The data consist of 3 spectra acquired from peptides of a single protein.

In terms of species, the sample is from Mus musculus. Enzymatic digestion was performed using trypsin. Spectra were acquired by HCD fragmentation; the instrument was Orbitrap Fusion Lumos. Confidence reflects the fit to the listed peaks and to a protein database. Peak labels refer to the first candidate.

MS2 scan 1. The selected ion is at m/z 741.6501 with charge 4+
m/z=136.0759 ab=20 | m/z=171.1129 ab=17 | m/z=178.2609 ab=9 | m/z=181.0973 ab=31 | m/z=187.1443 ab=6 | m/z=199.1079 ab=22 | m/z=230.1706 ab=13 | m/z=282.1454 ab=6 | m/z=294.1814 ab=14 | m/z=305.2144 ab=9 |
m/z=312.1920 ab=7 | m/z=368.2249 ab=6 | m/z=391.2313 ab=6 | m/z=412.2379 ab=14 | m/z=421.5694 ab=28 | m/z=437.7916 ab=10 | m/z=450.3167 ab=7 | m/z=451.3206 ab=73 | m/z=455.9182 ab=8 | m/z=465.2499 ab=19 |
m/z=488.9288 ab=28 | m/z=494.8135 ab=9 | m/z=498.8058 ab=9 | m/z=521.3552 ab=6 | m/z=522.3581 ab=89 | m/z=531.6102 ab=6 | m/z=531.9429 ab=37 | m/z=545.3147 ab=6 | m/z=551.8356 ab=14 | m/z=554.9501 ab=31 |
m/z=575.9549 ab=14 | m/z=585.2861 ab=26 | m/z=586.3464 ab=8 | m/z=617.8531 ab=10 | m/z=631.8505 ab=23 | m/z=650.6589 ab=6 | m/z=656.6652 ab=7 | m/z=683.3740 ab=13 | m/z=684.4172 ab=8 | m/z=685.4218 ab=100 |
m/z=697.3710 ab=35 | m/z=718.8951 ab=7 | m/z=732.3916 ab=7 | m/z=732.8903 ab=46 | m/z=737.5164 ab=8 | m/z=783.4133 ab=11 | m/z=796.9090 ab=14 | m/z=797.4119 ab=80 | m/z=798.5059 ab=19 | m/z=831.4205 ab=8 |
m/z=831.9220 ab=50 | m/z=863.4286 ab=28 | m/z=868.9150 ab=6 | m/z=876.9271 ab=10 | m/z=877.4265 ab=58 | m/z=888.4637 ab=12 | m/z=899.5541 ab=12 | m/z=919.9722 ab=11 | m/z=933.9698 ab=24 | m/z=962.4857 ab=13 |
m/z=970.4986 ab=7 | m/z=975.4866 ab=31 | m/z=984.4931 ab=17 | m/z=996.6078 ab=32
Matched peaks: y_1 451.3206, y_2 522.3581, y_3 685.4218, y_4 798.5059, y_5 899.5541, y_6 996.6078, y_6^2 498.8058, b_1 737.5164, b_2^2 437.7916, b_3^2 494.8135, b_4^2 551.8356, b_4^3 368.2249, b_5^2 631.8505, b_5^3 421.5694, b_6^2 697.3710, b_6^3 465.2499, b_7^2 732.8903, b_7^3 488.9288, b_8^2 797.4119, b_8^3 531.9429, b_9^2 877.4265, b_9^3 585.2861, b_10^2 933.9698, b_11^2 984.4931, b_11^3 656.6652, b_9-17^2 868.9150, b_11-18^2 975.4866, int TP-28 171.1129, int TP-18 181.0973, int TP 199.1079, int LTP-18 294.1814, int LTP 312.1920, imm. Y 136.0759, tag ion 305.2144
Candidate: (tmtpro)-K(tmtpro)HNNC(cam)MAEC(cam)LTPTIYAK(tmtpro) - 99%

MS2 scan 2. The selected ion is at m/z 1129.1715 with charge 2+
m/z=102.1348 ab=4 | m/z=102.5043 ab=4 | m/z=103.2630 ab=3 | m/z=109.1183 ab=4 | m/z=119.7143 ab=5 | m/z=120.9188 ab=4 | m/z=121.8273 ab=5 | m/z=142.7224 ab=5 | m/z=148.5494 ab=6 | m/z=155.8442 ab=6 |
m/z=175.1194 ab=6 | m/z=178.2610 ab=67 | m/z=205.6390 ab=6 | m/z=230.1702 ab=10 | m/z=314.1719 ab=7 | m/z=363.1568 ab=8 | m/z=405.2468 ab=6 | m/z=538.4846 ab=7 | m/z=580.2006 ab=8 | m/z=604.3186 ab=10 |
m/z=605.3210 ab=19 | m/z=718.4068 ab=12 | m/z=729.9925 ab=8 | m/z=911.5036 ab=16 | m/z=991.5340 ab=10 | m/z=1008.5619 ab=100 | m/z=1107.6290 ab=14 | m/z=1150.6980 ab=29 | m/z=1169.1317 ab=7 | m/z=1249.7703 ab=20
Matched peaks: y_1 175.1194, y_5 604.3186, y_8 911.5036, y_9 1008.5619, y_10 1107.6290, b_3 605.3210, b_4 718.4068, b_5 1150.6980, b_6 1249.7703, y_9-17 991.5340, int PPPL 405.2468
Candidate: (tmtpro)-GQDIK(tmtpro)VPPPLPQFGR - 99%

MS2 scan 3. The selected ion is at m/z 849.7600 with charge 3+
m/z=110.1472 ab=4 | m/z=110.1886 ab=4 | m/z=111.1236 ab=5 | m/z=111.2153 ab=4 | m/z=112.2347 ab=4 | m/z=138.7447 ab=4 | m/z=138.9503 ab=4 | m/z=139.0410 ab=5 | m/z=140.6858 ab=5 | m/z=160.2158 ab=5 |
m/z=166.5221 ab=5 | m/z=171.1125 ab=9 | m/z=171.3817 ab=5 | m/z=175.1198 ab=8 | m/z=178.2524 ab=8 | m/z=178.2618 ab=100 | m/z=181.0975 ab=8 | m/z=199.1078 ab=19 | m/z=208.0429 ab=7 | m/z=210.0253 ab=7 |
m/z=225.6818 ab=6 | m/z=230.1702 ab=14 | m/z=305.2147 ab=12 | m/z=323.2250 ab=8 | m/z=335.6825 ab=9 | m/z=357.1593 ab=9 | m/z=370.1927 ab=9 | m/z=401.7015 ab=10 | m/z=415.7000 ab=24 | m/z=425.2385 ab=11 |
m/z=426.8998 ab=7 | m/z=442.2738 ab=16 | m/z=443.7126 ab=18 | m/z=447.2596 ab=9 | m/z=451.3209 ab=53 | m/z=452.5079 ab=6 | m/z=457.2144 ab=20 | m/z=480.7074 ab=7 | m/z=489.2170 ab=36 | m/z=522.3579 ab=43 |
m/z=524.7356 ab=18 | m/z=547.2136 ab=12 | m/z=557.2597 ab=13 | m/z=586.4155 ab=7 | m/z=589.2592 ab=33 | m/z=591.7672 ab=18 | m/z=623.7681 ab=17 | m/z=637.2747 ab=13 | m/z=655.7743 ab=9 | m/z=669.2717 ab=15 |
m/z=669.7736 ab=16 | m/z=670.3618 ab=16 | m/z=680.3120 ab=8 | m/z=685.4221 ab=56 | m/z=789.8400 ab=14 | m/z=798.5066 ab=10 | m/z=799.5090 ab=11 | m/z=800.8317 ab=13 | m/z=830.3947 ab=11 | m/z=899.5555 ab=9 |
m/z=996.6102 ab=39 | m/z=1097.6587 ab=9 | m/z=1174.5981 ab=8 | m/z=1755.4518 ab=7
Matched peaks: y_1 451.3209, y_2 522.3579, y_3 685.4221, y_4 798.5066, y_5 899.5555, y_6 996.6102, y_7 1097.6587, b_1 442.2738, b_3 670.3618, b_3^2 335.6825, b_4 830.3947, b_4^2 415.7000, b_5^2 489.2170, b_6^2 524.7356, b_7^2 589.2592, b_8^2 669.2717, b_5-17^2 480.7074, int TP-28 171.1125, int TP-18 181.0975, int TP 199.1078, tag ion 305.2147, b_8^2 13C 669.7736
Candidate: (tmtpro)-HNNC(cam)M(ox)AEC(cam)LTPTIYAK(tmtpro) - 99%

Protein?
Creatine kinase S-type, mitochondrial (Ckmt2, Q6P8J7).

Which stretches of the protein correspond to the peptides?
KHNNCMAECLTPTIYAK (59-75), HNNCMAECLTPTIYAK (60-75), GQDIKVPPPLPQFGR (404-418).

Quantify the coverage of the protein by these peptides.
Coverage by residue: 32 of 419 (8%).